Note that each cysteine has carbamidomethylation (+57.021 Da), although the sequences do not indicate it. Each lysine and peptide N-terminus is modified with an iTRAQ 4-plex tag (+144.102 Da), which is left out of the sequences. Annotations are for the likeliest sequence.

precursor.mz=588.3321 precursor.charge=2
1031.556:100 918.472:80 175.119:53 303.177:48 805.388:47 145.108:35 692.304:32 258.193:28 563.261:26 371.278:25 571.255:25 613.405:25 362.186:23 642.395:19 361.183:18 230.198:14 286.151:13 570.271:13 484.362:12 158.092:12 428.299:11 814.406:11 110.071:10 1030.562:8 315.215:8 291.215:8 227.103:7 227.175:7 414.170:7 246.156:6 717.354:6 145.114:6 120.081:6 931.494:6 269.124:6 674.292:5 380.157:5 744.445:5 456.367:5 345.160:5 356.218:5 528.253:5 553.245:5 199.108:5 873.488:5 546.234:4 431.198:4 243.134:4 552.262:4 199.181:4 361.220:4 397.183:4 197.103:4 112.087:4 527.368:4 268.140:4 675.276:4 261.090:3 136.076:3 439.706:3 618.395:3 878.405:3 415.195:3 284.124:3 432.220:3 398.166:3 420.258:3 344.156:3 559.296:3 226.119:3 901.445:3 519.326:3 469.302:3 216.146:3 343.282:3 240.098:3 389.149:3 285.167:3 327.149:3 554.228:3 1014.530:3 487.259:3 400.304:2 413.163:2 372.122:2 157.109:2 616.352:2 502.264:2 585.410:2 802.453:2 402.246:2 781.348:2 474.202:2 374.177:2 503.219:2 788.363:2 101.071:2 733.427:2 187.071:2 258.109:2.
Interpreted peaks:
y1 +R	175.119
y2 +Q	303.177
y3 +E	432.220
y4 +M	563.261
y5 +E	692.304
y6 +I	805.388
y7 +L	918.472
b1 +L	258.193
b2 +L	371.278
b3 +I	484.362
b4 +E	613.405
b5 +M	744.445
b6 +E	873.488
y1-H2O	157.109
y1-NH3	158.092
y2-H2O	285.167
y2-NH3	286.151
y3-NH3	415.195
y4-NH3	546.234
y5-H2O	674.292
y5-NH3	675.276
y6-NH3	788.363
y7-NH3	901.445
a1	230.198
a2	343.282
a3	456.367
a4	585.410
internal LI-CO	199.181
internal LI	227.175
internal EQ-H2O	240.098
internal IE	243.134
internal EQ	258.109
internal EM	261.090
internal LIE	356.218
internal IEM	374.177
internal MEQ	389.149
internal LIEM	487.259
internal IEME	503.219
imm Q	101.071
imm R-NH3	112.087
cleaved tag	145.108
ID: LLIEMEQR (99%)
Calculated monoisotopic mass: 1174.6502 Da | Precursor error: -0.5 ppm | Matched intensity: 56% | Backbone bonds with an ion: 7 of 7 | From protein: Creatine kinase B-type (Ckb, Q04447) | Location: 359-366 | Neutral mass: 1174.650 Da | Residues whose order the peaks leave open: none

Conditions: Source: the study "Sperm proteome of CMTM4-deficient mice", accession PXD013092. The biological material was derived from Mus musculus. Conditions of this sample: material: sperm; itraq mix: Cmtm4 knockout and wild type. The enzyme used for digestion was trypsin. MS used: Q Exactive.